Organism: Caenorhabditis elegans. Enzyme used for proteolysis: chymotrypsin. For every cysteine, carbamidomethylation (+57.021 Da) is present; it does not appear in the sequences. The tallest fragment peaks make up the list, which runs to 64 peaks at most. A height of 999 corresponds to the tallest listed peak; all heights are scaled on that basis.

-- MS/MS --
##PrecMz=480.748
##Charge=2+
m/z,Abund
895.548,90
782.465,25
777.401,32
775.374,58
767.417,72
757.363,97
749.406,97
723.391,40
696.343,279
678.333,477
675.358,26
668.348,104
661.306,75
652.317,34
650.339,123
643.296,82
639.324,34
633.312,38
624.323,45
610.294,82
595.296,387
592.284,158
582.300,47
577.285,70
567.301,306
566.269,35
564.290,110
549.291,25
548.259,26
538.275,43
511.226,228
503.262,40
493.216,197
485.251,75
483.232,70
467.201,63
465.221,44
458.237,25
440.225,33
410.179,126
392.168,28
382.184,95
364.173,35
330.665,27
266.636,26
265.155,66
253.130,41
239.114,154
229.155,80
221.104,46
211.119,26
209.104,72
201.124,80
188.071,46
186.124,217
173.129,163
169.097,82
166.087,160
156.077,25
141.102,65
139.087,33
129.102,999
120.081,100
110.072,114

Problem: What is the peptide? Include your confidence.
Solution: GKGNTHTVF (confidence 99%)

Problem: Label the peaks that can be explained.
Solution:
110.072: immonium H
120.081: immonium F
166.087: y1
169.097: b2-NH3
186.124: b2
265.155: y2
410.179: internal GNTH
440.225: b5-H2O
458.237: b5
485.251: y4-H2O
503.262: y4
567.301: a6
577.285: b6-H2O
595.296: b6
668.348: a7
678.333: b7-H2O
696.343: b7
757.363: y7-H2O
775.374: y7
777.401: b8-H2O

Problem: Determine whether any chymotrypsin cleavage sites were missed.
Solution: No.